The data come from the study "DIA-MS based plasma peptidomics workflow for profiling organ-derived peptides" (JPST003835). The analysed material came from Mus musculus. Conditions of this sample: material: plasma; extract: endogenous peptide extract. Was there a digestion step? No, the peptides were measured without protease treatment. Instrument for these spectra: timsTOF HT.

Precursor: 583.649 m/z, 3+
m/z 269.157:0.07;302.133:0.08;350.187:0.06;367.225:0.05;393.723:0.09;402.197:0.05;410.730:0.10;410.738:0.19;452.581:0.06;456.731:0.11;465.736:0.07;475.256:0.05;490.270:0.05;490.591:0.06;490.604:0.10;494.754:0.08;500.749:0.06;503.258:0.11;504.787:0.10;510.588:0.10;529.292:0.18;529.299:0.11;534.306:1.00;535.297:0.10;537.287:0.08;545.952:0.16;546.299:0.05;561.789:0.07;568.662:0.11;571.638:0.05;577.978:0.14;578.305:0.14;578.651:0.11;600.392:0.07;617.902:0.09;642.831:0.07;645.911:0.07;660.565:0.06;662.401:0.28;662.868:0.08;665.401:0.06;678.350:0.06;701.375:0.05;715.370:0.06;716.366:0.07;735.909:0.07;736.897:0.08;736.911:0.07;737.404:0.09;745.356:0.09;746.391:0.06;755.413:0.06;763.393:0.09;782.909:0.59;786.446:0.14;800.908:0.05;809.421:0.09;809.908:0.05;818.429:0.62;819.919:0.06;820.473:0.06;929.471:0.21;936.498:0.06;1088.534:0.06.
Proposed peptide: LAGTRESVDSAKPRVY, probability 90%
Modifications: none | Formula: C75H125N23O25 | Theoretical neutral mass: 1747.9217 Da | Share of listed intensity explained: 50% | Protein match: Vasopressin-neurophysin 2-copeptin (Avp, P35455) | Species: Mus musculus | Measured neutral mass: 1747.925 Da
Fragment ions: internal SVD at 302.133, y6²⁺ at 367.225, internal DSAK at 402.197, y7²⁺ at 410.738, b9-NH3²⁺ at 456.731, y4 at 534.306, y15³⁺ at 545.952, precursor-NH3³⁺ at 577.978, y5 at 662.401, b7 at 715.370, y14²⁺ at 782.909, y15-H2O²⁺ at 809.421, y15-NH3²⁺ at 809.908, y15²⁺ at 818.429, y7 at 820.473, b9 at 929.471